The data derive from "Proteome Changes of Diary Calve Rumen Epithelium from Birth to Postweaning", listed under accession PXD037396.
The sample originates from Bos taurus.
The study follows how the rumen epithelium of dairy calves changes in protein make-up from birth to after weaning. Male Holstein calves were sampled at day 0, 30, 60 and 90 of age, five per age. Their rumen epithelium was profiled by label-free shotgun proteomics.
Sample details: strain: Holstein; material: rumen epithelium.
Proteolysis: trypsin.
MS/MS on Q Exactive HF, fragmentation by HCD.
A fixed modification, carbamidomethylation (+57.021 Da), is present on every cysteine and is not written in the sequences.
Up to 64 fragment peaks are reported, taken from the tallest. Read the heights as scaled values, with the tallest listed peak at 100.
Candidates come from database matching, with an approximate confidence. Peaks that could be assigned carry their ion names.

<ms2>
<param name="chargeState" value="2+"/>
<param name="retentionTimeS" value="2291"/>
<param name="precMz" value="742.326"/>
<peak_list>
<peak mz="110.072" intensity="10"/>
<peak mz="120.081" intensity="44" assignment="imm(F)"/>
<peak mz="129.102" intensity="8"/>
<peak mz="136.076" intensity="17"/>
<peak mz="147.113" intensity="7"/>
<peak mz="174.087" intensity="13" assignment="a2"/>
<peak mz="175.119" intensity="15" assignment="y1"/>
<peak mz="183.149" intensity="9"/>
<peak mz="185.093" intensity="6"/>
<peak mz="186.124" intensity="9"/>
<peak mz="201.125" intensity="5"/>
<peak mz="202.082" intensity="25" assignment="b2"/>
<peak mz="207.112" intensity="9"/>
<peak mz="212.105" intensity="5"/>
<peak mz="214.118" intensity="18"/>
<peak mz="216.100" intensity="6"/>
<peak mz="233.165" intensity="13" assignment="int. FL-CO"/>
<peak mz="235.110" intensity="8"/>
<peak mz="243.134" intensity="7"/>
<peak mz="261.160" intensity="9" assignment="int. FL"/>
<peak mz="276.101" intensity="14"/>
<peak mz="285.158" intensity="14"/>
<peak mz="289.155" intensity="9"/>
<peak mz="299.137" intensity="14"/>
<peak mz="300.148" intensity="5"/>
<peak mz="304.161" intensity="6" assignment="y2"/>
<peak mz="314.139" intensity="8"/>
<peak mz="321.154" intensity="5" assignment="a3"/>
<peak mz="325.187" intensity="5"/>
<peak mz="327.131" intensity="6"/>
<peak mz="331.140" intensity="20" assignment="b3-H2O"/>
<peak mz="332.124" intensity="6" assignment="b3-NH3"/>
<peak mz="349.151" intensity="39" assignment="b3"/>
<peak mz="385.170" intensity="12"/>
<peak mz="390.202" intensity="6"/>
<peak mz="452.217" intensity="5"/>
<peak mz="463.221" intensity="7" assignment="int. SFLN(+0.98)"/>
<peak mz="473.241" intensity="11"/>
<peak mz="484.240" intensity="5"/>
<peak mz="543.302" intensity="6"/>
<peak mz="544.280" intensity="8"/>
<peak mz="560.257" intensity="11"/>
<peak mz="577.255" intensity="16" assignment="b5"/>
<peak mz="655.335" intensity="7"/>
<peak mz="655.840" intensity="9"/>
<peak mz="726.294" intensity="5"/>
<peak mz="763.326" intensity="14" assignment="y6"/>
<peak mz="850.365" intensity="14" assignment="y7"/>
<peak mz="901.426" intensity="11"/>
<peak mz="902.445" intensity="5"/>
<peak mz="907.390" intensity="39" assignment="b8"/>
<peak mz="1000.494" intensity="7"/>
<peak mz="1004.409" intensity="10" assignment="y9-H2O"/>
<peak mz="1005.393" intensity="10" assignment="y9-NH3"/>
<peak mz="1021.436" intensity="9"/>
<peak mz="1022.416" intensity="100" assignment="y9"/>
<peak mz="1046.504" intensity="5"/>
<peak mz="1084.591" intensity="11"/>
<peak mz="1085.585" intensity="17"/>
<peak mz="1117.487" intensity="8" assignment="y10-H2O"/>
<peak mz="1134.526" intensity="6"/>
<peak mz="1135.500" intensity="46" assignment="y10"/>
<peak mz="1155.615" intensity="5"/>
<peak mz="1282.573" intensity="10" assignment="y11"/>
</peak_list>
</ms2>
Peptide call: NSFLN(+0.98)GSWGSEER [99%]
Elemental formula: C63H90N18O24
Calculated monoisotopic mass: 1482.6375 Da
Explained intensity: 57%
Bonds covered: 9 of 12
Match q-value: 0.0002
Precursor neutral mass: 1482.637 Da